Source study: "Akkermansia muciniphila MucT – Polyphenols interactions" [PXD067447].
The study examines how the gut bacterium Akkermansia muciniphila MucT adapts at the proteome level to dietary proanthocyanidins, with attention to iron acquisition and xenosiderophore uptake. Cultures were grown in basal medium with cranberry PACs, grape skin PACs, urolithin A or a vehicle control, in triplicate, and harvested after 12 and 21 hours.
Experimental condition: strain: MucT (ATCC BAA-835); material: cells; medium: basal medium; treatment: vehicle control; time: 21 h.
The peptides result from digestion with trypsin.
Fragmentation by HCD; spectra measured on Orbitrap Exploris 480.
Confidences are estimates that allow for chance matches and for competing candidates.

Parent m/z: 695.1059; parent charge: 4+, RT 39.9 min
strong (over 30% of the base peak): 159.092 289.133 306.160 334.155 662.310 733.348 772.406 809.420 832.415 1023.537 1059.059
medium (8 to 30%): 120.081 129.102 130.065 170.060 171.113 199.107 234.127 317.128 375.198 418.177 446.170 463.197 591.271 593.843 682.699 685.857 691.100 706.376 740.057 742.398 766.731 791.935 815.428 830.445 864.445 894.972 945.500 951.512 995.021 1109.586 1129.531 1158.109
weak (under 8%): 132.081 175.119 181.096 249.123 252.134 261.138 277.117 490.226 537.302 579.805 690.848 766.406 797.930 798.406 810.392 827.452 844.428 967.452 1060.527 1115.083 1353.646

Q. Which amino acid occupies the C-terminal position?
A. Arginine, symbol R.

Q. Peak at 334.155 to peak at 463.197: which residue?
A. With a residue mass of 129.043, glutamate (E) matches the gap of 129.042.

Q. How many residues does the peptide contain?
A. Number of residues: 25.

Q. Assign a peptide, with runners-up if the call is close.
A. WFEPTAGSLEAMRDLKLVAATDAER (0.99)

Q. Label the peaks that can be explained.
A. 175.119 (y1 +R), 375.198 (y3 +AE), 490.226 (y4 +D), 591.271 (y5 +T), 662.310 (y6 +A), 733.348 (y7 +A), 832.415 (y8 +V), 945.500 (y9 +L), 537.302 (y10++ +K), 593.843 (y11++ +L), 830.445 (y15++), 894.972 (y16++ +E), 951.512 (y17++ +L), 995.021 (y18++ +S), 1023.537 (y19++ +G), 682.699 (y19+++), 1059.059 (y20++ +A), 706.376 (y20+++), 1109.586 (y21++ +T), 740.057 (y21+++), 1158.109 (y22++ +P), 772.406 (y22+++), 815.428 (y23+++ +E), 864.445 (y24+++ +F), 334.155 (b2 +WF), 463.197 (b3 +E), 306.160 (a2), 690.848 (prec-NH3++++), 171.113 (internal VA), 181.096 (internal PT-H2O), 199.107 (internal PT), 249.123 (internal FE-CO), 277.117 (internal FE), 120.081 (immonium F), 159.092 (immonium W), 691.100 (prec-NH3++++ isotope)

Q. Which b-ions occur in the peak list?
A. b2 and b3.

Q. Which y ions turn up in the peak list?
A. y1, y3, y4, y5, y6, y7, y8, y9, y10, y11, y15, y16, y17, y18, y19, y20, y21, y22, y23 and y24.